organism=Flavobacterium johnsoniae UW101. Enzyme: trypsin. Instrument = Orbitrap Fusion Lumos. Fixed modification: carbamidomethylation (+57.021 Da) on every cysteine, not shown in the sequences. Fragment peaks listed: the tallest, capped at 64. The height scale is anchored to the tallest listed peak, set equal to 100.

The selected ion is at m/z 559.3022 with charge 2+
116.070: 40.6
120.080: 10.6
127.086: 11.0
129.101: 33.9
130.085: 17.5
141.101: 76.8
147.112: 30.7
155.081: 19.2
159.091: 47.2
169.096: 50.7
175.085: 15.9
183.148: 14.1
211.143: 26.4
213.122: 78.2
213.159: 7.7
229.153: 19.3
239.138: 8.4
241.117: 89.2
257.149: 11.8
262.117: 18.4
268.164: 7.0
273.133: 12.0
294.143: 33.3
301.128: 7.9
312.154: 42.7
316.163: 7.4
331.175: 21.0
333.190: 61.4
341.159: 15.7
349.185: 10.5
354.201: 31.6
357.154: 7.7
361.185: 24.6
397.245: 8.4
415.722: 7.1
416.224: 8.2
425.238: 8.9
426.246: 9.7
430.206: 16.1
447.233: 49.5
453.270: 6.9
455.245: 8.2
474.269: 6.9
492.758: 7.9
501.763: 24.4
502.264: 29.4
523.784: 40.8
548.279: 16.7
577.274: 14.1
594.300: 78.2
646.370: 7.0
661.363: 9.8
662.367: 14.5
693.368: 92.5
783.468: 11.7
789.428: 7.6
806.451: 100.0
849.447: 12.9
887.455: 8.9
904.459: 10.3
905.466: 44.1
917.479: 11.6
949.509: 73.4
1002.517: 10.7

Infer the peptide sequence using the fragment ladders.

Given a precursor m/z of 559.3022 and a charge of 2+, the neutral mass equals 1116.590 Da.

y ladder (C-terminus first), start = water + proton (19.018):
y1 147.112: +128.094 = K
y2 333.190: +186.078 = W
y3 447.233: +114.043 = N
y4 594.300: +147.067 = F
y5 693.368: +99.068 = V
y6 806.451: +113.083 = L/I
y7 949.509: +143.058 = E(+14.02)
Whole peptide (MH+) minus the last y ion: 168.09 = possibly A + P (order not shown)

The b ions, taken from the N-terminus, build up from a proton (1.007):
b2 169.096: +168.089 = possibly A + P (order not shown)
b3 312.154: +143.058 = E(+14.02)
b4 425.238: +113.084 = L/I

Result: (168.089 Da)E(+14.02)LVFNWK, incomplete where a mass is shown. Each L may be isoleucine.

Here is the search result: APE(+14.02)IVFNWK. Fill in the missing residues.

168.089 = AP (calculated 168.090)
Whole peptide: calculated 1116.597 Da, measured 1116.590.

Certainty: 0.90
Peak annotations:
  147.11 y1
  333.19 y2
  447.23 y3
  594.30 y4
  693.37 y5
  806.45 y6
  949.51 y7
  523.78 y8^2+
  169.10 b2
  312.15 b3
  425.24 b4
  129.10 y1-H2O
  130.09 y1-NH3
  316.16 y2-NH3
  430.21 y3-NH3
  577.27 y4-NH3
  789.43 y6-NH3
  294.14 b3-H2O
  141.10 a2
  397.25 a4
  213.12 internal-PE(+14.02)-CO
  213.16 internal-IV
  229.15 internal-E(+14.02)I-CO
  239.14 internal-E(+14.02)I-H2O
  241.12 internal-PE(+14.02)
  257.15 internal-E(+14.02)I
  262.12 internal-FN
  273.13 internal-NW-CO
  301.13 internal-NW
  354.20 internal-PE(+14.02)I
  361.19 internal-VFN
  453.27 internal-PE(+14.02)IV
  474.27 internal-IVFN
  120.08 imm(F)
  159.09 imm(W)